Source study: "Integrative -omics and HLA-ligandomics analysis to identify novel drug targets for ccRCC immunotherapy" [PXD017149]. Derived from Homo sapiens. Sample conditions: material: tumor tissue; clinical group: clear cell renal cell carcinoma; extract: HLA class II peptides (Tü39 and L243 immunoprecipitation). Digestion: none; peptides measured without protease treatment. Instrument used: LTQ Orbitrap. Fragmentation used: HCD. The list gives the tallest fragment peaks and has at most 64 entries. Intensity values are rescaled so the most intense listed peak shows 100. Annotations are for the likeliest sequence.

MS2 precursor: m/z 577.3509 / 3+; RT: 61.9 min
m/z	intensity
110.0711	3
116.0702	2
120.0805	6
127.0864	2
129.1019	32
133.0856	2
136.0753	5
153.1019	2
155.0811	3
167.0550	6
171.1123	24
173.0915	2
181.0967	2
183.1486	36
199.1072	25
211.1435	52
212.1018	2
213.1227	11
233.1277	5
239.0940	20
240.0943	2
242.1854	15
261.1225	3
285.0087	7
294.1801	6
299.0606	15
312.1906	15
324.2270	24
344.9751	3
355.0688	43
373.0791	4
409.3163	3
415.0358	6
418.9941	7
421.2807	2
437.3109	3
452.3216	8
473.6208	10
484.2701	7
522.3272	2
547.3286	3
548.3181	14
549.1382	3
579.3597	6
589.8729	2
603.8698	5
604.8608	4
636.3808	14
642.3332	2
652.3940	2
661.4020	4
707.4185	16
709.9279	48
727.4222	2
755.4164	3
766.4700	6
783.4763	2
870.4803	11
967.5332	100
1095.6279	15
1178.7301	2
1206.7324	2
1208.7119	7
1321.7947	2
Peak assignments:
116.0702,y1 +P
213.1227,y2 +P
579.3597,y5 +PRL
636.3808,y6 +G
707.4185,y7 +A
870.4803,y8 +Y
967.5332,y9 +P
484.2701,y9++
1095.6279,y10 +K
548.3181,y10++
1208.7119,y11 +I
604.8608,y11++
1321.7947,y12 +L
661.4020,y12++
709.9279,y13++ +P
473.6208,y13+++
766.4700,y14++ +L
199.1072,b2 +TP
312.1906,b3 +L
522.3272,b5 +PL
181.0967,b2-H2O
294.1801,b3-H2O
171.1123,a2
127.0864,internal GP-CO
155.0811,internal GP
183.1486,internal PL-CO
211.1435,internal PL
233.1277,internal PY-CO
242.1854,internal IK
261.1225,internal PY
324.2270,internal LPL
421.2807,internal PLPL
437.3109,internal LPLI
452.3216,internal PLIK
642.3332,internal PYAGPR
136.0753,imm Y
Top candidate: TPLPLIKPYAGPRLPP
ID confidence: 99%
Next best: nothing close
Modifications: none | Elemental formula: C84H136N20O19 | Monoisotopic mass: 1729.0291 Da | Precursor error: +1.0 ppm | Cleavages seen: 12 of 15 | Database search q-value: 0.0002 | Measured neutral mass: 1729.031 Da | Order not fixed by the main ion series: T1-P2, P12-L14